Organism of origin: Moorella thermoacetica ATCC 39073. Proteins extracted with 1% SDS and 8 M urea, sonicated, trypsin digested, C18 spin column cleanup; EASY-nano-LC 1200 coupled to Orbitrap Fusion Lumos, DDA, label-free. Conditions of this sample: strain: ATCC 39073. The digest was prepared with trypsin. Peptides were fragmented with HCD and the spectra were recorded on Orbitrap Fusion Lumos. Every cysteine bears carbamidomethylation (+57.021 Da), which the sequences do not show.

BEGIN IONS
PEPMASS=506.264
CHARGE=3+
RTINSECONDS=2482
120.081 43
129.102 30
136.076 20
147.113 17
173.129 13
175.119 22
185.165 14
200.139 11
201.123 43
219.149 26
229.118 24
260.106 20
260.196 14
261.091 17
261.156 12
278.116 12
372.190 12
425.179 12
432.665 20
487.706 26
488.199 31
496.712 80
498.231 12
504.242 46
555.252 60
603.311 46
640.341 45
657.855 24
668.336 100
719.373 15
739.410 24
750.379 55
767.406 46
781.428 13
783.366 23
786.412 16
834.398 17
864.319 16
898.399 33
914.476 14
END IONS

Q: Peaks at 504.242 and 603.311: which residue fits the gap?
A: Gap: 99.069 | Match: valine (V) | Residue mass: 99.068

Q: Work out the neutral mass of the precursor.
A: The value is 1515.770 Da, the product of (m/z − 1.00728) and 3.

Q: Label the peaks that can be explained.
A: 147.113 = y1 +K | 261.156 = y2 +N | 504.242 = y4 +DQ | 603.311 = y5 +V | 750.379 = y6 +F | 498.231 = b4 | 555.252 = b5 +G | 668.336 = b6 +I | 767.406 = b7 +V | 914.476 = b8 +F | 129.102 = y1-H2O | 372.190 = y3-NH3 | 640.341 = a6 | 739.410 = a7 | 120.081 = immonium F

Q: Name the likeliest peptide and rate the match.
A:
1. RPEDGIVFVDQNK	almost certain

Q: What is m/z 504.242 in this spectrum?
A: m/z 504.242, ion y4, the last 4 residues (DQNK), charge 1+.